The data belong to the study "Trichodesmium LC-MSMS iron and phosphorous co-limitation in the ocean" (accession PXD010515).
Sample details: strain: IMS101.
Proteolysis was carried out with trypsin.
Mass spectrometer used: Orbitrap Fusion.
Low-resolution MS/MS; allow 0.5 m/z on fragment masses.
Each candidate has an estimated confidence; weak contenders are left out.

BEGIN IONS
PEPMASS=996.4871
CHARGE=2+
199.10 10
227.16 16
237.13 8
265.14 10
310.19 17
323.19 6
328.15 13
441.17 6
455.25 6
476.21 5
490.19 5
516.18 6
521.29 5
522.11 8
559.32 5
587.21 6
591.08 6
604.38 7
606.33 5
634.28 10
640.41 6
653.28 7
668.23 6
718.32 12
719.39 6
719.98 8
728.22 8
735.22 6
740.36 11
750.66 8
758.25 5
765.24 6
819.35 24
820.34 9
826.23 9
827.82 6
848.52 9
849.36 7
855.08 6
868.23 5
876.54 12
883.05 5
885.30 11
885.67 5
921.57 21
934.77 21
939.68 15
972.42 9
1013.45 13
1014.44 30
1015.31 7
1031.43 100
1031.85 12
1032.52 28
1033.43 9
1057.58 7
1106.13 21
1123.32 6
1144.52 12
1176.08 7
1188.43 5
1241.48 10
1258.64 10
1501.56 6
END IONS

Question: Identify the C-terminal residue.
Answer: The residue is lysine (K).

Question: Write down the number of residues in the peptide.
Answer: The peptide has 18 residues.

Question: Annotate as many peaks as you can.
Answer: 199.10 -> a2 | 227.16 -> b2 | 310.19 -> b3-H2O | 328.15 -> b3 | 476.21 -> y4 | 516.18 -> y9++ | 587.21 -> y5-NH3 | 604.38 -> y5 | 718.32 -> y6 | 719.39 -> y6 iso1 | 819.35 -> y7 | 820.34 -> y7 iso1 | 848.52 -> b8 | 1013.45 -> y9-H2O | 1014.44 -> y9-NH3 | 1015.31 -> y9-NH3 iso1 | 1031.43 -> y9 | 1144.52 -> y10 | 1241.48 -> y11-NH3 | 1258.64 -> y11 | 1501.56 -> y14

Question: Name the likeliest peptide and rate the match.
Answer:
* IITYGDANIPDTNQNSQK (99%)